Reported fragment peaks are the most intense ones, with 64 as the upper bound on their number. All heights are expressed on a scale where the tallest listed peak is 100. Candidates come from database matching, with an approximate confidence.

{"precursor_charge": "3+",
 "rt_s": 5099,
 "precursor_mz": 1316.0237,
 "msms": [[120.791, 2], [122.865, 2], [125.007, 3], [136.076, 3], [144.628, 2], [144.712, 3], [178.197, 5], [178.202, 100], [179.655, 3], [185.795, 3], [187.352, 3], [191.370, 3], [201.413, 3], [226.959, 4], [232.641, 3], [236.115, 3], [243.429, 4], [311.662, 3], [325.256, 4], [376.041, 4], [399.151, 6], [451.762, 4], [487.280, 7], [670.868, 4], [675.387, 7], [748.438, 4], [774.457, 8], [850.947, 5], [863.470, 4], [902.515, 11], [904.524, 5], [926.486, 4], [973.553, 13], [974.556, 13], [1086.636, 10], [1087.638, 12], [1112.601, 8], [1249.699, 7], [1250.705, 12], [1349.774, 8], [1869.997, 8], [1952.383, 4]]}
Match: no reliable match
Measured neutral mass: 3945.049 Da
Seems to contain ions of: [TMT6plex]-GSITSVQAIYVPADDLTDPAPATTFAHLDATTVLSR, charge 3, m/z 1315.35; its peaks: b_5 675.387, b_6 774.457, b_7 902.515, b_8 973.553, b_9 1086.636, y_10 1112.601, b_10 1249.699

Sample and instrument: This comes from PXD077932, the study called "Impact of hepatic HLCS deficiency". Sampled organism(s): Mus musculus. Recorded for this sample: run type: fraction series; material: liver; genotype: Hlcs floxed; time: 24 h fasted; tmt mix: eGFP-injected control and iCre-injected Hlcs liver knockout; fraction: 4. Digested with trypsin. The instrument was Orbitrap Fusion Lumos, and the fragmentation method was HCD.